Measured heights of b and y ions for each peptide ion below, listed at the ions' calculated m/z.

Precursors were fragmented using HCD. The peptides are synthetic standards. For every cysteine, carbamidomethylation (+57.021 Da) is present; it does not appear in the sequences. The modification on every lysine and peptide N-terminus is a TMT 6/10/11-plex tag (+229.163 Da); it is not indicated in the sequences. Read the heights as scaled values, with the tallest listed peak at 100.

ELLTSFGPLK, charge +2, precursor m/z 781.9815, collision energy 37
359.213[100] (b1)
376.276[70] (y1)
472.297[95] (b2)
489.360[4] (y2)
585.381[77] (b3)
586.413[60] (y3)
643.434[96] (y4)
686.429[45] (b4)
773.461[50] (b5)
790.502[44] (y5)
877.534[53] (y6)
920.529[22] (b6)
977.551[42] (b7)
978.582[73] (y7)
1074.603[3] (b8)
1091.666[31] (y8)
1187.687[12] (b9)
1204.750[25] (y9)

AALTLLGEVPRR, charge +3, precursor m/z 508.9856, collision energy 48
175.119[73] (y1)
214.640[13] (y3^2)
264.174[14] (y4^2)
301.207[38] (b1)
331.220[1] (y2)
357.206[5] (y6^2)
372.244[100] (b2)
413.748[5] (y7^2)
428.273[12] (y3)
470.290[1] (y8^2)
485.328[74] (b3)
527.341[5] (y4)
586.376[56] (b4)
699.460[11] (b5)
713.405[7] (y6)
812.544[2] (b6)
826.489[3] (y7)
869.566[2] (b7)
998.608[1] (b8)

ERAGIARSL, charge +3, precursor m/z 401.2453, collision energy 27
132.102[28] (y1)
219.134[35] (y2)
223.640[5] (y4^2)
258.161[100] (b2^2)
280.182[12] (y5^2)
293.679[12] (b3^2)
308.692[3] (y6^2)
322.190[13] (b4^2)
344.211[12] (y7^2)
359.213[17] (b1)
375.235[9] (y3)
378.732[19] (b5^2)
414.250[21] (b6^2)
422.262[19] (y8^2)
446.272[74] (y4)
492.301[1] (b7^2)
559.356[10] (y5)
616.378[21] (y6)
687.415[15] (y7)

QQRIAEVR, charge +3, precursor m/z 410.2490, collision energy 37
175.119[67] (y1)
274.187[100] (y2)
321.698[30] (b3^2)
358.229[35] (b1)
378.240[7] (b4^2)
403.230[15] (y3)
413.758[19] (b5^2)
436.259[7] (y7^2)
474.267[56] (y4)
478.280[65] (b6^2)
486.287[17] (b2)
587.351[27] (y5)
871.511[3] (y7)
955.552[3] (b6)